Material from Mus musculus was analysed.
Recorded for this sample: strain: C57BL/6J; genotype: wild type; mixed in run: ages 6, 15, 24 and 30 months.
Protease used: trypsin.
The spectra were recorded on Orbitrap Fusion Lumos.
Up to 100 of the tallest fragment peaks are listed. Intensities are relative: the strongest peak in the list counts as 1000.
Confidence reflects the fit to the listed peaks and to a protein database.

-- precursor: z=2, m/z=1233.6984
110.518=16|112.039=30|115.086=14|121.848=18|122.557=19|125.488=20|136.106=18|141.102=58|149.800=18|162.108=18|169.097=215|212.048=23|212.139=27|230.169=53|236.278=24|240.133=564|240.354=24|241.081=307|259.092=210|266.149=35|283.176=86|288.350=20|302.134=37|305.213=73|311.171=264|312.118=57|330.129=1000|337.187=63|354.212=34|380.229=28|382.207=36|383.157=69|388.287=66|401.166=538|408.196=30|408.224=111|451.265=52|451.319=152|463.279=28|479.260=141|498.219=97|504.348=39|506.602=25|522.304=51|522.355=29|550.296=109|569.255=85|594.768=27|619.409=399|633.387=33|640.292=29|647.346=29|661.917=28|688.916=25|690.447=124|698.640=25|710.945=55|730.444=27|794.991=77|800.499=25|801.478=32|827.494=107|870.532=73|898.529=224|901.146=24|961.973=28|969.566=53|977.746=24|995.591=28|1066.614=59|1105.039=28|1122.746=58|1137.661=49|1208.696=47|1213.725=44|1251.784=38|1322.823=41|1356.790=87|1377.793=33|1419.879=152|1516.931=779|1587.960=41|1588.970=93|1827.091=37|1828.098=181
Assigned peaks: 451.319 y1 +K(+304.21), 522.355 y2 +A, 619.409 y3 +P, 690.447 y4 +A, 1122.746 y5 +K(+304.21), 1251.784 y6 +E, 1322.823 y7 +A, 1419.879 y8 +P, 1516.931 y9 +P, 1587.960 y10 +A, 1827.091 y13 +PAA, 259.092 b2 +(+42.01)-SE, 330.129 b3 +A, 401.166 b4 +A, 498.219 b5 +P, 569.255 b6 +A, 640.292 b7 +A, 504.348 y2-18, 241.081 b2-18, 312.118 b3-18, 383.157 b4-18, 302.134 a3, 141.102 internal-AP-28, 169.097 internal-AP, 240.133 internal-AAP, 266.149 internal-APP, 311.171 internal-AAPA, 337.187 internal-PAAP, 408.224 internal-PAAPA, 479.260 internal-PAAPAA, 633.387 internal-AEK(+304.21), 730.444 internal-PAEK(+304.21), 801.478 internal-PAEK(+304.21)A, 827.494 internal-PPAEK(+304.21), 898.529 internal-PPAEK(+304.21)A, 305.213 whole tag
Hits:
1. (+42.01)-SEAAPAAPAAAPPAEK(+304.21)APAK(+304.21) - 99%
Calculated mass: 2465.3775 Da; Share of listed intensity explained: 76%; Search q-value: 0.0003; Protein: Histone H1.2 (H1-2, P15864); Position in protein: 2-21; Organism: Mus musculus; Observed mass: 2465.382 Da; Order not shown by the fragments: S1-E2, P8-A10